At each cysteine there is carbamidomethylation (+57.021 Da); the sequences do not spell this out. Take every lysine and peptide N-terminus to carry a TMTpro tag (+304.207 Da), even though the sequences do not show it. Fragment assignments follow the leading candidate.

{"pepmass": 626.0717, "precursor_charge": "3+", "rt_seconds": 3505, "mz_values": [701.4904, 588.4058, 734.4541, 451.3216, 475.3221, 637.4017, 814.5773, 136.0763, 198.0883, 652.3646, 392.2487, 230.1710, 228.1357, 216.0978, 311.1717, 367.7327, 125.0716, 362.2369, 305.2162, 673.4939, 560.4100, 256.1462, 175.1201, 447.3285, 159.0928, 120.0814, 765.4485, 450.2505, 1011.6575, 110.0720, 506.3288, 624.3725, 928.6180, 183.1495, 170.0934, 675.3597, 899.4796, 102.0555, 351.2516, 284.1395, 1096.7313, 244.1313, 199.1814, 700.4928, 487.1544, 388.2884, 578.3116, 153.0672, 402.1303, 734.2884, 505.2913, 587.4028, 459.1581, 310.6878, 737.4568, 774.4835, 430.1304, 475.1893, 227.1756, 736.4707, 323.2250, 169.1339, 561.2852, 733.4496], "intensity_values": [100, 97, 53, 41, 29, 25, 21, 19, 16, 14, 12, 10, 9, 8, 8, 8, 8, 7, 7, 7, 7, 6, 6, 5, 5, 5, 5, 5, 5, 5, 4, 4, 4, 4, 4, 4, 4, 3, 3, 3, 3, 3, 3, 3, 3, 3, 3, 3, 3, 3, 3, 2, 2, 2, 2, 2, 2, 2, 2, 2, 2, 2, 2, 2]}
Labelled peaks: 451.3216 [y1 +K], 637.4017 [y2 +W], 734.4541 [y3 +P], 367.7327 [y3^2], 362.2369 [b1 +G], 475.3221 [b2 +L], 588.4058 [b3 +L], 701.4904 [b4 +I], 814.5773 [b5 +I], 928.6180 [b6 +N], 310.6878 [y2-NH3^2], 1011.6575 [b7-H2O], 447.3285 [a2], 560.4100 [a3], 673.4939 [a4], 198.0883 [internal NT-H2O], 199.1814 [internal LL-CO], 216.0978 [internal NT], 227.1756 [internal LL], 228.1357 [internal IN], 256.1462 [internal PW-CO], 284.1395 [internal PW], 159.0928 [immonium W], 305.2162 [tag ion]
Proposed sequence: GLLIINTLPWK, probability 99%
Modifications: only the fixed ones
Precursor mass error: +4.8 ppm
Backbone bonds with an ion: 9 of 10
Source protein: Alpha-mannosidase 2C1 (Man2c1, Q91W89)
Protein's organism: Mus musculus

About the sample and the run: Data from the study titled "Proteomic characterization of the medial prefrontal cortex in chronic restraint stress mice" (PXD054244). In terms of species, the sample is from Mus musculus. Conditions of this sample: material: medial prefrontal cortex. Protease: trypsin. MS used: Orbitrap Fusion Lumos.